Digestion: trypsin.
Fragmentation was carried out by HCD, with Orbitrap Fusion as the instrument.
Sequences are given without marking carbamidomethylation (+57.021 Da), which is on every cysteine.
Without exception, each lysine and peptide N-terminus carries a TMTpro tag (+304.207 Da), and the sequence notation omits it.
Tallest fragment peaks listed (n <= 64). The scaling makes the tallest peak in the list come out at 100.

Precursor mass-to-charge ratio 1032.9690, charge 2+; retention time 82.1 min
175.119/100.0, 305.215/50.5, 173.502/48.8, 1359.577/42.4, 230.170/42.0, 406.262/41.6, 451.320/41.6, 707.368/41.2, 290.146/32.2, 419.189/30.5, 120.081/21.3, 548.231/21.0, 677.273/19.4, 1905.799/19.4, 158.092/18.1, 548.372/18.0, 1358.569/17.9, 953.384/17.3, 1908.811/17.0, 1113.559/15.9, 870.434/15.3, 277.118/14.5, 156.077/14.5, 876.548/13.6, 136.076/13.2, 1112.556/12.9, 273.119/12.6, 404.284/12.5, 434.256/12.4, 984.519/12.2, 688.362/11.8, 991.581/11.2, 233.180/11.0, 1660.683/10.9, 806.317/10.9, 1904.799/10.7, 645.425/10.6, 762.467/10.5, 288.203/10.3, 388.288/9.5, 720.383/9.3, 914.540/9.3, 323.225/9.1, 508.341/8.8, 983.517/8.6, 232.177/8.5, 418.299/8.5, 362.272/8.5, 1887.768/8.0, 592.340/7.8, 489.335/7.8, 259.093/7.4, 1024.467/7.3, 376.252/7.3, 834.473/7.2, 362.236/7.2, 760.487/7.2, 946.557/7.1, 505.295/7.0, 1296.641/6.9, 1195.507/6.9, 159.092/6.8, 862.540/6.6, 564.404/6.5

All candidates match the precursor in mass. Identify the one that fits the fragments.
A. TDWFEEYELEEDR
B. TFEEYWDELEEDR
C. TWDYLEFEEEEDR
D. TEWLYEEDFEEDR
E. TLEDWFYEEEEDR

C, TWDYLEFEEEEDR. In terms of matched b and y ions, the counts are 7 for A, 5 for B, 15 for C, 6 for D and 7 for E.

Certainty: very strong, 99%
Marked peaks:
mz,ion
120.08,imm(F)
136.08,imm(Y)
158.09,y1-NH3
159.09,imm(W)
175.12,y1
259.09,internal EE
273.12,y2-NH3
277.12,internal EF
290.15,y2
305.22,whole tag
406.26,b1
419.19,y3
548.23,y4
592.34,b2
677.27,y5
707.37,b3
806.32,y6
870.43,b4
953.38,y7
983.52,b5
1024.47,precursor-NH3^2
1112.56,b6
1113.56,b6 13C
1195.51,y9
1358.57,y10